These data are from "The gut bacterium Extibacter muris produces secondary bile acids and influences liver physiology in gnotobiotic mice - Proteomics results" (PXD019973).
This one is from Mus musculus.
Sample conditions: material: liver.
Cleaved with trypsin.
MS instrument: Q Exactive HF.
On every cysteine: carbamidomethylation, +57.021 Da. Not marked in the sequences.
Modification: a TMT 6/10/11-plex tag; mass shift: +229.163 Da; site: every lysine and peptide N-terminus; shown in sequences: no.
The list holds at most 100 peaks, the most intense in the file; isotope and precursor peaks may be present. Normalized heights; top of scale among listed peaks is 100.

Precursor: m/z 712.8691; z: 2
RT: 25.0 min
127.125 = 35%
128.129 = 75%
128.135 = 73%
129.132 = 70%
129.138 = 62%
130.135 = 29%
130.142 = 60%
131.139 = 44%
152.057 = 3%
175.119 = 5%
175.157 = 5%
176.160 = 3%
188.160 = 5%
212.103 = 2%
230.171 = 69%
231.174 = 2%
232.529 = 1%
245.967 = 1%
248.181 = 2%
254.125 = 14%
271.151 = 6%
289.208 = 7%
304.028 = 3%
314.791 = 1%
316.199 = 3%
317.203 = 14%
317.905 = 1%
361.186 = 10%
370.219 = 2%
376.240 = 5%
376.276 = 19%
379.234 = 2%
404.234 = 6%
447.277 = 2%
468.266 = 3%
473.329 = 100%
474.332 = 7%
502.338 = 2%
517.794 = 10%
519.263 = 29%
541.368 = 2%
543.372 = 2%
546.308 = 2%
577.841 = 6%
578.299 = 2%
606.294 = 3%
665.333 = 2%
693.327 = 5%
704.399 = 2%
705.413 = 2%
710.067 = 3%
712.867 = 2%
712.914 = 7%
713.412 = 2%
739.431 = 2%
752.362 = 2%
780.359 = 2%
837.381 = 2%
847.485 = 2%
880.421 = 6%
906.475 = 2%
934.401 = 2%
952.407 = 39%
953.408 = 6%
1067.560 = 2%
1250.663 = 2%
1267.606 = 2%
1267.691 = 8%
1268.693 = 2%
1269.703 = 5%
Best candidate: SSDSSSGDPK
Assignment confidence: 99%
Precursor mass error: +2.8 ppm
Matched intensity: 84%
Cleavages seen: 9 of 9
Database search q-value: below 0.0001
Protein: Zona occludens protein 1 (Tjp1, B9EHJ3)
Position in protein: 1649-1658
Residues the ladder does not order: none
Peak assignments: 127.125 -> tag reporter, 128.129 -> tag reporter, 128.135 -> tag reporter, 129.132 -> tag reporter, 129.138 -> tag reporter, 130.135 -> tag reporter, 130.142 -> tag reporter, 131.139 -> tag reporter, 230.171 -> tag ion, 231.174 -> tag ion+i, 289.208 -> a1, 317.203 -> b1, 376.240 -> a2, 376.276 -> y1, 404.234 -> b2, 473.329 -> y2, 474.332 -> y2+i, 519.263 -> b3, 578.299 -> a4, 606.294 -> b4, 665.333 -> a5, 693.327 -> b5, 712.867 -> p^2, 752.362 -> a6, 780.359 -> b6, 837.381 -> b7, 906.475 -> y7, 934.401 -> b8-H2O, 952.407 -> b8, 953.408 -> b8+i